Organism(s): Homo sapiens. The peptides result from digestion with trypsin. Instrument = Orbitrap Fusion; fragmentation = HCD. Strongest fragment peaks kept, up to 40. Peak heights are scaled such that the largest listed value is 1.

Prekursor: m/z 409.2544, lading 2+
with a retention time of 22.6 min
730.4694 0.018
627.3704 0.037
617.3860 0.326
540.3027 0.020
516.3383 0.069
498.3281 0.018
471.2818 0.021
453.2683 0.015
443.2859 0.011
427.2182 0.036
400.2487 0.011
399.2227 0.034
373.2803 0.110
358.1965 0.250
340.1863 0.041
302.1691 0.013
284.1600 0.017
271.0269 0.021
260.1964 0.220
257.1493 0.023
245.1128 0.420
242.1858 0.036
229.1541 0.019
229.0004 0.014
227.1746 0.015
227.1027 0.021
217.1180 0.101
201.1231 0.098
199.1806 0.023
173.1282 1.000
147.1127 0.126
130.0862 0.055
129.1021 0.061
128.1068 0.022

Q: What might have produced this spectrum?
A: SLTE[+14.0157]ILK
Match probability: 90%

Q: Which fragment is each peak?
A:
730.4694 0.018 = y6
627.3704 0.037 = ?
617.3860 0.326 = y5
540.3027 0.020 = b5-H2O
516.3383 0.069 = y4
498.3281 0.018 = y4-H2O
471.2818 0.021 = int. LTE[+14.0157]I
453.2683 0.015 = ?
443.2859 0.011 = ?
427.2182 0.036 = b4-H2O
400.2487 0.011 = prec-H2O^2
399.2227 0.034 = ?
373.2803 0.110 = y3
358.1965 0.250 = int. LTE[+14.0157]
340.1863 0.041 = int. LTE[+14.0157]-H2O
302.1691 0.013 = b3
284.1600 0.017 = b3-H2O
271.0269 0.021 = ?
260.1964 0.220 = y2
257.1493 0.023 = int. E[+14.0157]I
245.1128 0.420 = int. TE[+14.0157]
242.1858 0.036 = y2-H2O
229.1541 0.019 = int. E[+14.0157]I-CO
229.0004 0.014 = ?
227.1746 0.015 = int. IL
227.1027 0.021 = int. TE[+14.0157]-H2O
217.1180 0.101 = int. TE[+14.0157]-CO
201.1231 0.098 = b2
199.1806 0.023 = int. IL-CO
173.1282 1.000 = a2
147.1127 0.126 = y1
130.0862 0.055 = y1-NH3
129.1021 0.061 = y1-H2O
128.1068 0.022 = ?

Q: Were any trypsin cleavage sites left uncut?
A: Zero missed sites.

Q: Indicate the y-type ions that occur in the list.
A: y1, y2, y3, y4, y5 and y6.

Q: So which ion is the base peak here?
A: The ion a2 accounts for m/z 173.1282: the first 2 residues (SL), charge 1+, minus CO.

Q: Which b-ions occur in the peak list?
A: b2 and b3.